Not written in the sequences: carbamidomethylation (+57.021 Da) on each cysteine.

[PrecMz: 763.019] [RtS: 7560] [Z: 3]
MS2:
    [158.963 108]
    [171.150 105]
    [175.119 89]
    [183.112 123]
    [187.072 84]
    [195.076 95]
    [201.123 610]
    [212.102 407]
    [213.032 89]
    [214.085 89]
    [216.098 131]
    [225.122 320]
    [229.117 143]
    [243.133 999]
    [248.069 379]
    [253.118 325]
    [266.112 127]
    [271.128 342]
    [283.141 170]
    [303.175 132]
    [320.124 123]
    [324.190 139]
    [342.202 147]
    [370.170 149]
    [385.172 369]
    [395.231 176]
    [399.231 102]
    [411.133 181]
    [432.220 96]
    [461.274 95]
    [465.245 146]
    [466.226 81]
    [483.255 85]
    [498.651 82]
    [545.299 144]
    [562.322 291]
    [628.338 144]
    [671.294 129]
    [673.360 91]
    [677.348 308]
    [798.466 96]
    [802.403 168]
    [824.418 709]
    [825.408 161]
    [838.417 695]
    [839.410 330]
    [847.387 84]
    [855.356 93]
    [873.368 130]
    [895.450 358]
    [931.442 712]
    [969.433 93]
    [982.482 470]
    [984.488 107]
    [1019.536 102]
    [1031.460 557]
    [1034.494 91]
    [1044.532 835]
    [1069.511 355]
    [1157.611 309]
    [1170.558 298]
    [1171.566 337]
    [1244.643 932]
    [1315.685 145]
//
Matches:
1. (+42.01)-DLNSQADSLMTSSAFDTSQVK	85%
Modifications: acetylation on the N-terminus
Cleavages seen: 12 of 20
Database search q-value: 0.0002
Protein match: Spectrin alpha chain, non-erythrocytic 1 (Sptan1, P16546)
Protein positions: 1716-1736
Organism: Mus musculus
Neutral mass: 2286.035 Da
Peaks accounted for:
  243.133 a2
  253.118 b2-H2O
  271.128 b2
  385.172 b3
  461.274 y4
  545.299 y5-NH3
  562.322 y5
  671.294 b6
  677.348 y6
  824.418 y7
  855.356 b8-H2O
  873.368 b8
  895.450 y8
  969.433 b9-NH3
  982.482 y9
  1069.511 y10
  1170.558 y11
  1171.566 y11 M+1

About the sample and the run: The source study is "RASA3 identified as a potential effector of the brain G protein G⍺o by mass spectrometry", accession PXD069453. The sample originates from Mus musculus. Sample details: material: whole brain lysate immunoprecipitate; treatment: control IgG IP; extract: gel plug in-gel tryptic digest. The proteins had been digested by trypsin. Setup: Q Exactive Plus, HCD.